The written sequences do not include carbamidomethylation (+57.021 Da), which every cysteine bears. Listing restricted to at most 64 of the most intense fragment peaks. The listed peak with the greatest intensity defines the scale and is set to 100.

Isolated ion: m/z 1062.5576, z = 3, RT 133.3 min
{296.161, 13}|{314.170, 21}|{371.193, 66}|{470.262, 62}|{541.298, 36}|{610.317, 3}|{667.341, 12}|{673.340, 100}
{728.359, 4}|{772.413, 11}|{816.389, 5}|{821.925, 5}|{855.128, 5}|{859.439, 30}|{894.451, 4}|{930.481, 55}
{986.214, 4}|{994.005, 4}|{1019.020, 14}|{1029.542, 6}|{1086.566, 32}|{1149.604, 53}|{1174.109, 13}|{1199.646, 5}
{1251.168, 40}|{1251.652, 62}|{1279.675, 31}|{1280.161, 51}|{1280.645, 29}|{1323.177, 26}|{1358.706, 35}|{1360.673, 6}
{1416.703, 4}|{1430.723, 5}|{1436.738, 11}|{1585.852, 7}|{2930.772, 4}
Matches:
1. [+42.0106]-ATVGVASGPGPGRPGPLQDETLGVASVPSQWR (confidence 0.90)
Chemical formula: C139H221N41O45 | Monoisotopic mass: 3184.6265 Da | Matched intensity: 78% | Neutral mass: 3184.651 Da
Marked peaks: y5+ 673.340; y6+ 772.413; y7+ 859.439; y8+ 930.481; y9+ 1029.542; y10+ 1086.566; y11+ 1199.646; y19++ 1019.020; y22++ 1174.109; y24++ 1251.168; y25++ 1279.675; y26++ 1323.177; y27++ 1358.706; y29++ 1436.738; b3+ 314.170; b4+ 371.193; b5+ 470.262; b6+ 541.298; b13+ 1149.604; b21++ 994.005; b3-H2O+ 296.161; b7-H2O+ 610.317; b8-H2O+ 667.341

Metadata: Sample species: Homo sapiens. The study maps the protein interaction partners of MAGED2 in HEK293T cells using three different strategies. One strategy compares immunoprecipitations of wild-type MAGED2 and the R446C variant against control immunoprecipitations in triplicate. Conditions of this sample: strain: HEK293T; material: cells. Method used for fragmentation: HCD.